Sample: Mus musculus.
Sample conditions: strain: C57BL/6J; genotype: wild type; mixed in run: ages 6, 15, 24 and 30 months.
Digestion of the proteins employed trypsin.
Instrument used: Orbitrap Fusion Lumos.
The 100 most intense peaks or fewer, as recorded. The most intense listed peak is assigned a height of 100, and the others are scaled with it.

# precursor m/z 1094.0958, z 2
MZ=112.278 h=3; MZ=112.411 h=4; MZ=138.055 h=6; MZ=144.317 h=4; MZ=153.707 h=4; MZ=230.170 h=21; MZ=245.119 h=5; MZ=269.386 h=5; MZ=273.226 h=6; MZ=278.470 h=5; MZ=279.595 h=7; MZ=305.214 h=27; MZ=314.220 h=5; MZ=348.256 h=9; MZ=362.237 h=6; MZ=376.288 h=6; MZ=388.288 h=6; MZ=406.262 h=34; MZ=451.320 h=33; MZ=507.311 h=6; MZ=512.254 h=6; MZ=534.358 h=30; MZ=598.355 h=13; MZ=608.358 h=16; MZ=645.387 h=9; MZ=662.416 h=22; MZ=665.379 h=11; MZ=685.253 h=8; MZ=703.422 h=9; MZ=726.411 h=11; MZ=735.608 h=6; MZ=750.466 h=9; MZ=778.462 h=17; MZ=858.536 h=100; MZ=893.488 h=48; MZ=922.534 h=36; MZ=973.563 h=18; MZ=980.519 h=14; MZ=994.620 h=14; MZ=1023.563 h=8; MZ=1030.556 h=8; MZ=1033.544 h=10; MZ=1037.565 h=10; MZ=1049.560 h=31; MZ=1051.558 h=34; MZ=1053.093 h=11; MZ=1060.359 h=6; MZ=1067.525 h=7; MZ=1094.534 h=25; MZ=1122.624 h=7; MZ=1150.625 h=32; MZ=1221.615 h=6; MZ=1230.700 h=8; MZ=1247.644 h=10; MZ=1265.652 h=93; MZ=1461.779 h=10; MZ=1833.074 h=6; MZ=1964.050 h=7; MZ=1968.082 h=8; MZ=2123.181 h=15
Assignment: [TMTpro]-TTTGLDSAVDPVQM[Oxidation]K[TMTpro] [very strong]
Formula: C81[13C]14H161N19[15N]4O32S | Monoisotopic mass: 2186.1750 Da | Error: +0.9 ppm | Intensity explained: 69% | Bonds covered: 13 of 14 | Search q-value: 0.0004 | Protein match: ATP-dependent zinc metalloprotease YME1L1 (Yme1l1, O88967) | Order not shown by the fragments: P11-V12
Peak assignments: 858.536: y5-CH4SO; 1265.652: b10; 893.488: b6; 922.534: y5; 406.262: b1; 1051.558: b8; 451.320: y1; 1150.625: b9; 534.358: y2-CH4SO; 305.214: tag ion; 662.416: y3-CH4SO; 973.563: y6-CH4SO; 778.462: b5; 608.358: b3; 980.519: b7; 598.355: y2; 665.379: b4; 726.411: y3; 1033.544: b8-H2O; 1037.565: y6; 1247.644: b10-H2O; 1461.779: b12; 750.466: a5; 1230.700: y9-CH4SO; 1023.563: a8; 507.311: b2